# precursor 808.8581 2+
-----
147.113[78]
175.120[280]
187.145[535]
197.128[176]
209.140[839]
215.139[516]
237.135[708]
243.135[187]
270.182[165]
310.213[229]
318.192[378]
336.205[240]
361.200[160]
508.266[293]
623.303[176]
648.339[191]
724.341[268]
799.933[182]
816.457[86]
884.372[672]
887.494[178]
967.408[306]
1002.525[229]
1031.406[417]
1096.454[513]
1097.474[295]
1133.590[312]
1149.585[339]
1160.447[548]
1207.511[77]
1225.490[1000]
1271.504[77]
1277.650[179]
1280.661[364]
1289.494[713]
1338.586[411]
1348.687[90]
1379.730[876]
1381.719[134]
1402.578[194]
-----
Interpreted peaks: 175.12 (y1 +R); 361.20 (y2 +W); 508.27 (y3 +F); 724.34 (y5 +TD); 884.37 (y6 +C(cam)); 1031.41 (y7 +M(ox)); 1160.45 (y8 +E); 1289.49 (y9 +E); 1402.58 (y10 +I); 215.14 (b2 +LT); 967.41 (y7-CH4SO); 1096.45 (y8-CH4SO); 1225.49 (y9-CH4SO); 1338.59 (y10-CH4SO); 197.13 (b2-H2O); 310.21 (b3-H2O); 187.15 (a2)
Candidates:
* LTIEEM(ox)C(cam)TDFWR - 99%
Chemical formula: C70H105N17O23S2
Calculated monoisotopic mass: 1615.7011 Da
Precursor mass error: +0.4 ppm
Explained intensity: 53%
Backbone bonds with an ion: 9 of 11
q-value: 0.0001
Taxon: Trichoplusia ni
Measured neutral mass: 1615.702 Da

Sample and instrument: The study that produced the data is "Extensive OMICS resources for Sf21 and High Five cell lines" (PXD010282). Species listed for the study: Spodoptera frugiperda and Trichoplusia ni. The sample: strain: High Five; material: cells; extract: tryptic peptides, high pH reversed-phase prefractionated; method: MaxQuant Andromeda peak list, HCD FTMS. Protein digestion was performed with trypsin. Where isotope peaks gave a fragment's charge, it was converted to its singly charged m/z.